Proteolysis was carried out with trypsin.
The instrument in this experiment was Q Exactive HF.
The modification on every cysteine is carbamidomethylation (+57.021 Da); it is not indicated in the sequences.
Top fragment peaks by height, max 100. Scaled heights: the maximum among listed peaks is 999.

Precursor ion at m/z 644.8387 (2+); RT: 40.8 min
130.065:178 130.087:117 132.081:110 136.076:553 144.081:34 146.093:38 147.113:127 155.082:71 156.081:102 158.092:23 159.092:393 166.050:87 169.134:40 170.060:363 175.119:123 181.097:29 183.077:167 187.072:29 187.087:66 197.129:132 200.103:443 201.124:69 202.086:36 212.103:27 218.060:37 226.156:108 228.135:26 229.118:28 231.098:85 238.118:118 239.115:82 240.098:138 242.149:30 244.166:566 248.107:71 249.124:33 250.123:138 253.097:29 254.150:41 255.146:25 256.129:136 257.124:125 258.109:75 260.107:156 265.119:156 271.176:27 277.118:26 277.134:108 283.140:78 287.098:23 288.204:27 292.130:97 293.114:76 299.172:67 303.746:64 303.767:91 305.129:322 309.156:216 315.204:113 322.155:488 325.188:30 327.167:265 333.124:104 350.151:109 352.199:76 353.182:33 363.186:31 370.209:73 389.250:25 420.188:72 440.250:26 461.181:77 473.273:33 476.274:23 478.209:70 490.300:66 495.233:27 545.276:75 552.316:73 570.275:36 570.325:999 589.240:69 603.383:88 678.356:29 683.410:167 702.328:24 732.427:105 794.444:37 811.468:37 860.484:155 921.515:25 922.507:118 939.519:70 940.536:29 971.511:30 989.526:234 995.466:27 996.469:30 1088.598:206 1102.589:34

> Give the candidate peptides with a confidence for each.
WYQQIPGTAPK
ID confidence: 90%
Other possibilities: WYQQLPGTAPK, 10%

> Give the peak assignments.
* 570.325 = y6
* 244.166 = y2
* 136.076 = imm(Y)
* 322.155 = a2
* 159.092 = imm(W)
* 327.167 = PGTA internal
* 683.410 = y7
* 256.129 = PGT internal
* 147.113 = y1
* 238.118 = PGT-H2O internal
* 922.507 = y9-NH3
* 130.087 = y1-NH3
* 315.204 = y3
* 350.151 = b2
* 226.156 = y2-H2O
* 461.181 = b3-NH3
* 552.316 = y6-H2O
* 370.209 = QQI internal
* 420.188 = YQQ internal
* 478.209 = b3
* 939.519 = y9
* 589.240 = b4-NH3
* 811.468 = y8
* 794.444 = y8-NH3
* 1102.589 = y10
* 473.273 = y5
* 228.135 = y5-H2O++
* 921.515 = y9-H2O
* 702.328 = b5-NH3

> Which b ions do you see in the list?
b2 and b3.

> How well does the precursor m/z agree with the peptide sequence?
Since the calculated m/z is 644.8379, the error works out to +1.3 ppm.

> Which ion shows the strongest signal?
The peak at m/z 570.325 comes from y6, that is, the last 6 residues (PGTAPK), charge 1+.

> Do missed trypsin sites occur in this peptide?
None present.